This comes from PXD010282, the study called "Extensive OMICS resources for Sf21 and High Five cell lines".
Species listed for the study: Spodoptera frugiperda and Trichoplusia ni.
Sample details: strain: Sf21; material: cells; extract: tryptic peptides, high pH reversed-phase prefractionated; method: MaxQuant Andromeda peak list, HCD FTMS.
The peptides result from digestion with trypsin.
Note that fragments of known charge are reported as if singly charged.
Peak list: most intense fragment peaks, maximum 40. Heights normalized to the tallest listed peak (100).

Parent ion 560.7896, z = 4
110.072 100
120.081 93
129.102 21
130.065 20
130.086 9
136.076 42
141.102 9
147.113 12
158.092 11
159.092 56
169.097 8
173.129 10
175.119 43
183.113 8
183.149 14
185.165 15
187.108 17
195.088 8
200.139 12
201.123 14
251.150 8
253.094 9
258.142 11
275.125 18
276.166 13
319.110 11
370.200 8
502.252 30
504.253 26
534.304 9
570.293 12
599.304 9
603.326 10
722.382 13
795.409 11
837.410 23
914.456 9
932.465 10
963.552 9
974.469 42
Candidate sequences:
* HHLGGPLWSAPIHDEAFVTR, probability 90%
Modified residues: none | Precursor mass error: +0.3 ppm | Share of listed intensity explained: 65% | Backbone bonds with an ion: 8 of 19 | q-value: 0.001
Fragment matches:
  110.072 imm(H)
  120.081 imm(F)
  159.092 imm(W)
  175.119 y1
  974.469 y8
  502.252 b5
  837.410 y7
  275.125 b2
  201.123 int VT
  722.382 y6
  276.166 y2
  158.092 y1-NH3
  173.129 int VT-CO
  253.094 int HD
  599.304 b6
  141.102 int AP-CO
  251.150 int HL
  183.113 int VT-H2O
  169.097 int AP
  370.200 b3-H2O